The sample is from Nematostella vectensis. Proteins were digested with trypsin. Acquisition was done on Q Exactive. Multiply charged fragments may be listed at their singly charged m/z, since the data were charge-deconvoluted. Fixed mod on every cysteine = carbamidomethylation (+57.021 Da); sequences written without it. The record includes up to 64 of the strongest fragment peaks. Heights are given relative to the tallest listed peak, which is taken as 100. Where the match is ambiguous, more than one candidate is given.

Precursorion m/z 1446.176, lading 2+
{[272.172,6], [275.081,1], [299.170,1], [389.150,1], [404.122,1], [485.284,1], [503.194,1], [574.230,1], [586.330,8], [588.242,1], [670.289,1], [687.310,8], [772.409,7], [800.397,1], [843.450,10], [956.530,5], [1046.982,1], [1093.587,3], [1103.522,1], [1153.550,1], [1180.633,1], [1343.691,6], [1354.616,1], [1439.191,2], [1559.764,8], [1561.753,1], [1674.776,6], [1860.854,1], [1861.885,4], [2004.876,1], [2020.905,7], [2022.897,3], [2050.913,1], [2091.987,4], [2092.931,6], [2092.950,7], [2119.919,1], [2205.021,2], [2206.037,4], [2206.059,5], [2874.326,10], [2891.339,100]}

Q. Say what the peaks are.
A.
| m/z | ion |
|---|---|
| 272.172 | y2 +PR |
| 485.284 | y4 +NV |
| 586.330 | y5 +T |
| 772.409 | y6 +W |
| 843.450 | y7 +A |
| 956.530 | y8 +L |
| 1093.587 | y9 +H |
| 1180.633 | y10 +S |
| 1343.691 | y11 +Y |
| 1559.764 | y13 +SE |
| 1674.776 | y14 +D |
| 1860.854 | y16 +SV |
| 2020.905 | y17 +C |
| 2091.987 | y18 +A |
| 2205.021 | y19 +I |
| 299.170 | b3 +AIN |
| 588.242 | b5 +CE |
| 687.310 | b6 +V |
| 800.397 | b7 +I |
| 2119.919 | b19 |
| 670.289 | b6-NH3 |
| 2891.339 | precursor |
| 389.150 | int. CEV |
| 404.122 | int. NCE |
| 503.194 | int. NCEV |
| 2206.037 | y19 M+1 |

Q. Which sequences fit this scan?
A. AINCEVIACSVDSEYSHLAWTNVPR
Reliability: 99%
Not ruled out: n/a

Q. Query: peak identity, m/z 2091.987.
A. For m/z 2091.987, the assignment is y18: the last 18 residues (ACSVDSEYSHLAWTNVPR), charge 1+.

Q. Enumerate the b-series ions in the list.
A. b3, b5, b6, b7 and b19.